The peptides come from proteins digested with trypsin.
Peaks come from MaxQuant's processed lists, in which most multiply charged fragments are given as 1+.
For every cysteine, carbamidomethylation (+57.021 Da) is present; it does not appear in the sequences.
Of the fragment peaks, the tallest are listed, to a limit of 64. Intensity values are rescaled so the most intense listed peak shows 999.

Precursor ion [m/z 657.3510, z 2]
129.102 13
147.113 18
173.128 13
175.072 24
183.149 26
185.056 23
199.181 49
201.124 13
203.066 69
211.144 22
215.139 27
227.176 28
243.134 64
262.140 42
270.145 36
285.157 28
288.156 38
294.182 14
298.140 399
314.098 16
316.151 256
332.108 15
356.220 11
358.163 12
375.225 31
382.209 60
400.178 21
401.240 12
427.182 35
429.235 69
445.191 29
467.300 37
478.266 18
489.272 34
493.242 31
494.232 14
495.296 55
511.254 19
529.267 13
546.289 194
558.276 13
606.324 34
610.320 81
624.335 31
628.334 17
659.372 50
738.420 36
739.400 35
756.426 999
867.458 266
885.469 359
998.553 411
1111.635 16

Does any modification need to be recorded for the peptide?
No modification to report.

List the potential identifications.
DSIIEPIGNIDK [99%]

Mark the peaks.
mz,ion
147.113,y1
262.140,y2
375.225,y3
489.272,y4
546.289,y5
659.372,y6
756.426,y7
885.469,y8
998.553,y9
1111.635,y10
203.066,b2
316.151,b3
429.235,b4
558.276,b5
129.102,y1-H2O
529.267,y5-NH3
738.420,y7-H2O
739.400,y7-NH3
867.458,y8-H2O
185.056,b2-H2O
298.140,b3-H2O
175.072,a2
288.156,a3
401.240,a4
173.128,internal SI-CO
183.149,internal PI-CO
199.181,internal II-CO
201.124,internal SI
211.144,internal PI
215.139,internal IE-CO
227.176,internal II
243.134,internal IE
285.157,internal IGN
356.220,internal IIE
382.209,internal PIGN
495.296,internal PIGNI
610.320,internal PIGNID

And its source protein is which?
DNA ligase 1 isoform X1 (LOC113501346, A0A7E5WDK9, Trichoplusia ni), residues 368 to 379.

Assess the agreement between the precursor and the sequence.
The error is 0.0 ppm relative to the theoretical m/z of 657.3510.

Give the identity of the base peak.
m/z 756.426 represents y7, namely the last 7 residues (PIGNIDK), charge 1+.

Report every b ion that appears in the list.
b2, b3, b4 and b5.